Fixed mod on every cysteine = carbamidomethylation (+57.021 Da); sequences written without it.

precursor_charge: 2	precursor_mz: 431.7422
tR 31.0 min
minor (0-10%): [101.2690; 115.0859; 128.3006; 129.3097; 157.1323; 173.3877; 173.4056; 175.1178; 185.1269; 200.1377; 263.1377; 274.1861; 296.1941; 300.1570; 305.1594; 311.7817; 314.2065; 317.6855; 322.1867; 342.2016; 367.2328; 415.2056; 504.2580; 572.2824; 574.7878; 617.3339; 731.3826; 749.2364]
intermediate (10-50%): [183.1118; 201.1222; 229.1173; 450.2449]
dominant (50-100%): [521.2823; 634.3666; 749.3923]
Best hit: LDLAQFR
Confidence: almost certain, 99%
Modifications: none
Molecular formula: C39H63N11O11
Mass error: -1.2 ppm
Intensity explained: 85%
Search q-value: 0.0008
Organism: Ferrimicrobium acidiphilum
Observed mass: 861.470 Da
Ions assigned: 175.1178 [y1], 322.1867 [y2], 450.2449 [y3], 521.2823 [y4], 634.3666 [y5], 317.6855 [y5 2+], 749.3923 [y6], 229.1173 [b2], 342.2016 [b3], 305.1594 [y2-NH3], 504.2580 [y4-NH3], 617.3339 [y5-NH3], 731.3826 [y6-H2O], 201.1222 [a2], 314.2065 [a3], 157.1323 [int LA-CO], 185.1269 [int LA], 300.1570 [int DLA]

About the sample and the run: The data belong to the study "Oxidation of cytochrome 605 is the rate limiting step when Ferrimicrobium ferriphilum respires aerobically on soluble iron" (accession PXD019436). Sample from Ferrimicrobium acidiphilum DSM 19497. Sample conditions: run type: fraction series; strain: DSM 19497; material: cells; fraction: basic reverse phase fraction 10. Proteolysis: trypsin. MS instrument: Orbitrap Fusion | fragmentation: HCD.